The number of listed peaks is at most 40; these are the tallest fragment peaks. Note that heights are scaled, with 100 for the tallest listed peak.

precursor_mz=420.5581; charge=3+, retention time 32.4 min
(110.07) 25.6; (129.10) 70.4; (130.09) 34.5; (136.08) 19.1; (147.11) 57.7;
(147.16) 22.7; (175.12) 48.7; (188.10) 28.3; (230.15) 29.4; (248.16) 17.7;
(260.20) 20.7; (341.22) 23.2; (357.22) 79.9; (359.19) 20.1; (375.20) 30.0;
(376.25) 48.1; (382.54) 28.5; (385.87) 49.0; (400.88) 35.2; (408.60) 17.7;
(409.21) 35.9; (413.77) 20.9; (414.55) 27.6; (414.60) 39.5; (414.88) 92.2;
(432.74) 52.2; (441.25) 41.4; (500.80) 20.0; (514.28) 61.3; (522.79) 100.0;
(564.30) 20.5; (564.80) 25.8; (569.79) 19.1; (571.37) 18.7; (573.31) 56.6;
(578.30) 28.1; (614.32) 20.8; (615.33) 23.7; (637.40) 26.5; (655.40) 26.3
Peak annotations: 136.08: imm Y; 175.12: y1; 188.10: a2; 341.22: y5^2; 382.54: y9^3; 414.55: parent-H2O^3; 414.88: parent-NH3^3; 432.74: y7-NH3^2; 441.25: y7^2; 514.28: y8-NH3^2; 522.79: y8^2; 564.30: y9-H2O^2; 564.80: y9-NH3^2; 573.31: y9^2
Candidate sequences:
1. NTYAERPRPR, 0.99
Modifications: none
Formula: C53H86N20O16
Matched intensity: 43%
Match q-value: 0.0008
Protein's organism: Saccharomyces cerevisiae

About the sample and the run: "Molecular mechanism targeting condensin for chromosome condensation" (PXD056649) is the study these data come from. Sample source (organism): Saccharomyces cerevisiae. Sample conditions: material: recombinant full-length Sgo1 with condensin holo-complex; treatment: BS3 crosslinking; extract: gel band, GluC then trypsin digest. Enzymatic digestion was performed using trypsin. Data acquired on Orbitrap Fusion Lumos.